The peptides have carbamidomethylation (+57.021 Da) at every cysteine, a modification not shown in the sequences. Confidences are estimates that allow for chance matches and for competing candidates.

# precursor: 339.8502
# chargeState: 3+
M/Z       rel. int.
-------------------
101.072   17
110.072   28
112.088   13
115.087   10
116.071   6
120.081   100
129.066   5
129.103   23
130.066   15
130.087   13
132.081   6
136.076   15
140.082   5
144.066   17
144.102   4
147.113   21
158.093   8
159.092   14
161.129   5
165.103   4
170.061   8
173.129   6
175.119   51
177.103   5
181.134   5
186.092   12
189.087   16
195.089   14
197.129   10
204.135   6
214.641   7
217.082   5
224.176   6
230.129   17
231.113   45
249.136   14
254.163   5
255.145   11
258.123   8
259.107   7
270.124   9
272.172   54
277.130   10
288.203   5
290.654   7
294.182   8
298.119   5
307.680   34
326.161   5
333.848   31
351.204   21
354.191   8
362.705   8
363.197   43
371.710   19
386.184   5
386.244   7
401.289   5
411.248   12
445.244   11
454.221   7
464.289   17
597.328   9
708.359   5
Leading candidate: QFQWRPR
Certainty: 99%
Mods: none; Elemental formula: C47H68N16O10; Explained intensity: 49%; Bonds covered: 6 of 6; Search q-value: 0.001; Protein: Eukaryotic translation initiation factor 3 subunit B (prt-1, Q7S464); Species: Neurospora crassa; Precursor neutral mass: 1016.529 Da; Order not fixed by the main ion series: none
Fragment matches: 101.072 a1; 112.088 imm(R-NH3); 120.081 imm(F); 158.093 y1-NH3; 159.092 imm(W); 175.119 y1; 214.641 y3++; 254.163 y2-H2O; 255.145 y2-NH3; 258.123 b2-H2O; 259.107 b2-NH3; 272.172 y2; 307.680 y4++; 333.848 parent-H2O+++; 363.197 y5-NH3++; 371.710 y5++; 386.184 b3-H2O; 411.248 y3-NH3; 445.244 y6++; 597.328 y4-NH3

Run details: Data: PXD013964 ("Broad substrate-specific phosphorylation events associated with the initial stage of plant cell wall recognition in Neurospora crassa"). The sample was taken from Neurospora crassa. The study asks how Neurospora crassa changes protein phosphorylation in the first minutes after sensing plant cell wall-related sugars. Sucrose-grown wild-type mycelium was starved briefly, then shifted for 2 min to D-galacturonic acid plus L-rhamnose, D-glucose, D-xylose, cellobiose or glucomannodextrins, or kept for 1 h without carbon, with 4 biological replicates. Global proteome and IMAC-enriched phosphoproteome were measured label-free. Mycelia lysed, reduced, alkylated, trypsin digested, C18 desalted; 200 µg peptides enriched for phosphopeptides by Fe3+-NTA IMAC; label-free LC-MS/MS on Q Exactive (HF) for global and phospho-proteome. Experimental condition: strain: FGSC 2489; genotype: wild type; medium: Vogel's salts, pre-grown on 2% sucrose; treatment: cellobiose; dose: 0.5%; time: 2 minute. Digestion was done with trypsin.